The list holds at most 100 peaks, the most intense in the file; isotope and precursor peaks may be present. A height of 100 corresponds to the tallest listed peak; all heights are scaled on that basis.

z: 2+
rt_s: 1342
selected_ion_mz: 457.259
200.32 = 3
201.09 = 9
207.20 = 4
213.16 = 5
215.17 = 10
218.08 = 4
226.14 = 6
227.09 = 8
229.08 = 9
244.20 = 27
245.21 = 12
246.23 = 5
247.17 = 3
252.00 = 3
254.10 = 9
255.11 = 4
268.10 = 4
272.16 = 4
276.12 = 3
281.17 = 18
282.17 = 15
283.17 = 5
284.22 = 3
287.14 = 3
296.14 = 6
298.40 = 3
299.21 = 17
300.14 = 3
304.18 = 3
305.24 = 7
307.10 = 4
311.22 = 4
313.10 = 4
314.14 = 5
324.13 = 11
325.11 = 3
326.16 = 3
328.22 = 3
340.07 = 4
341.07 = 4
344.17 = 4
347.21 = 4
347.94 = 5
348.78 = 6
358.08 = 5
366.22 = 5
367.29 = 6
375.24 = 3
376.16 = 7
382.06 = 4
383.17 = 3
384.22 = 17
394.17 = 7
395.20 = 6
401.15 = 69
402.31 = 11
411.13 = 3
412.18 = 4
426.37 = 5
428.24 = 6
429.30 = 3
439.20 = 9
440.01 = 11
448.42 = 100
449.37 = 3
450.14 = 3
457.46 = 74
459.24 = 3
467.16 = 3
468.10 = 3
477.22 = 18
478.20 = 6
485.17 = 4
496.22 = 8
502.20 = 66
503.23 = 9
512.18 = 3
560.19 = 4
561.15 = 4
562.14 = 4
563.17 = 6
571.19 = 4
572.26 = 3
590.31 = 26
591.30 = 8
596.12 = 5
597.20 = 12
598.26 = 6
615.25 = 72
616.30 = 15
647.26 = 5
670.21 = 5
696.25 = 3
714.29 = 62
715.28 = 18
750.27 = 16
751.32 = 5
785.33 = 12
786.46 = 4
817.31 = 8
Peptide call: QAVLTPER (prob. 0.99)
Modifications: none
Matched intensity: 46%
Bonds covered: 6 of 7
From protein: Dimodular nonribosomal peptide synthase (dhbF, P45745)
Position in protein: 467-474
Fragment annotation:
| m/z | ion |
|---|---|
| 281.17 | b3-18 |
| 299.21 | b3 or y5-18^2 |
| 304.18 | y2 |
| 394.17 | b4-18 |
| 401.15 | y3 |
| 402.31 | y3 13C |
| 412.18 | b4 |
| 448.42 | precursor-18^2 |
| 496.22 | b5-17 |
| 502.20 | y4 |
| 503.23 | y4 13C |
| 615.25 | y5 |
| 616.30 | y5 13C |
| 714.29 | y6 |
| 715.28 | y6 13C |
| 785.33 | y7 |
| 786.46 | y7 13C |

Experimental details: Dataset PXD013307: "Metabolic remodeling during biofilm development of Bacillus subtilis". Derived from Bacillus subtilis subsp. subtilis NCIB 3610 = ATCC 6051 = DSM 10. Conditions of this sample: strain: NCIB 3610; material: pellicle biofilm cells; time: 32 h. Proteins were cut into peptides with trypsin. Fragmented using HCD. Fragment m/z values are accurate only to about 0.5.